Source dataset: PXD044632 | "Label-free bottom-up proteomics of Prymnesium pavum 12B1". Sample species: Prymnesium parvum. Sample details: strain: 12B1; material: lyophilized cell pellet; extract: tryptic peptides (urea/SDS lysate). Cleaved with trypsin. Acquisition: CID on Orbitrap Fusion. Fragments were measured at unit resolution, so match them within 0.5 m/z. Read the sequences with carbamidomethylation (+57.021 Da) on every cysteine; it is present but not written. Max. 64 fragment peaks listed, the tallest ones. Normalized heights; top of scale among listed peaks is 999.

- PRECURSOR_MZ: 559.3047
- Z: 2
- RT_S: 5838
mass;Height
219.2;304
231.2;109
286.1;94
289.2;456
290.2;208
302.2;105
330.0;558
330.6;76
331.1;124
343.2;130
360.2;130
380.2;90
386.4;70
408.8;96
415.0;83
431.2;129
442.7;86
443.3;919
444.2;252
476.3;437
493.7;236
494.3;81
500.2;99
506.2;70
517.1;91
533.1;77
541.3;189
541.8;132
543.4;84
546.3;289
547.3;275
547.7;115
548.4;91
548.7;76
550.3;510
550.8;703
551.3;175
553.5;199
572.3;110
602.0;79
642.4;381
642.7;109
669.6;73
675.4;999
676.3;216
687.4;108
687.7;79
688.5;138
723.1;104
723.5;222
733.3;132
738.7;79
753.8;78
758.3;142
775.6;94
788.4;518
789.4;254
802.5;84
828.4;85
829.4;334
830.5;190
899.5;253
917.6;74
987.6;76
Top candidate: TALVDAASVASL
Match confidence: secure, 99%
PTMs: none | Mass error: -7.0 ppm | Matched intensity: 21% | Backbone bonds with an ion: 7 of 11 | Protein: Uncharacterized protein (AB1Y20_020733, A0AB34JW33) | Protein positions: 527-538 | Taxon: Prymnesium parvum | Measured neutral mass: 1116.595 Da
Fragment matches: {"219.2": "y2", "286.1": "b3", "290.2": "y3", "476.3": "y5", "500.2": "b5", "547.3": "y6", "550.3": "p-18^2+", "642.4": "b7", "733.3": "y8", "828.4": "b9", "899.5": "b10"}